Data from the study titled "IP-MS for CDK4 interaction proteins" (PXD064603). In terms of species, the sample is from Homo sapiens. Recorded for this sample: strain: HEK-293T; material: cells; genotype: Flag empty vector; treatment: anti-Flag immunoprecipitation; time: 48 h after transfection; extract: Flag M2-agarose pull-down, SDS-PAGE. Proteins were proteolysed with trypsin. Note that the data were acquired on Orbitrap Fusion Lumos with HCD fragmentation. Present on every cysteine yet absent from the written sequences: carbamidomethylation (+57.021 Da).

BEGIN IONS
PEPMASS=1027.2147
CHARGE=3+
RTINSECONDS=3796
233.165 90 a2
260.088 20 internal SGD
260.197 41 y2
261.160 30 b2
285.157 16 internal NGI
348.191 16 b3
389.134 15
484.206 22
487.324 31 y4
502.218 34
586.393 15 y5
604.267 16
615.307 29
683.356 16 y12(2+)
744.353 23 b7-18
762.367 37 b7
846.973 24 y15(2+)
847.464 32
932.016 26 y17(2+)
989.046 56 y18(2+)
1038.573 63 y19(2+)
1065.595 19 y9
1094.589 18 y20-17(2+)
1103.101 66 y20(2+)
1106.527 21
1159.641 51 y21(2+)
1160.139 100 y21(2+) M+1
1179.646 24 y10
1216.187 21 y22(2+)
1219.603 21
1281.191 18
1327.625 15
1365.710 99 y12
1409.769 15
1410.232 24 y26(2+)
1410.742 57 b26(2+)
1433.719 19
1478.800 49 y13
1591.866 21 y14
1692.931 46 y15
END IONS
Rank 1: LFSGDELLEVNGITLLGENHQDVVNILK (confidence 0.99)
Mods: none
Formula: C137H223N35O45
Mass error: -0.5 ppm
Intensity explained: 81%
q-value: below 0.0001
Order taken from the database: L1-F2, G4-E6, G12-I13, G17-E18, H20-V23, N25-I26, L27-K28